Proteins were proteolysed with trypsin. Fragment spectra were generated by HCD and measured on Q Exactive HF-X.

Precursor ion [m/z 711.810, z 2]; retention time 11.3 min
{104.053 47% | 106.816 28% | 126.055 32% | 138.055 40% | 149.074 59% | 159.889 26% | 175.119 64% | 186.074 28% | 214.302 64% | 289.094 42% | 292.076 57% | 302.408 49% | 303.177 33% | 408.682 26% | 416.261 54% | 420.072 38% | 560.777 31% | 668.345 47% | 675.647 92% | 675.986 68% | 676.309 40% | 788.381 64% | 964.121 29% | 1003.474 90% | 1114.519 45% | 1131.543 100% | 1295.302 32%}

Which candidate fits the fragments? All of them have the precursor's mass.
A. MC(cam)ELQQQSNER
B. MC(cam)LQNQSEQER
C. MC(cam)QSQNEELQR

Best fit: C
Matched b and y ion counts: 3 for A, 3 for B and 7 for C.

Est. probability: 0.99
Assignments: 104.053 (immonium M); 175.119 (y1); 289.094 (C(cam)Q internal); 292.076 (b2); 303.177 (y2); 416.261 (y3); 788.381 (y6); 1003.474 (y8); 1114.519 (y9-NH3); 1131.543 (y9)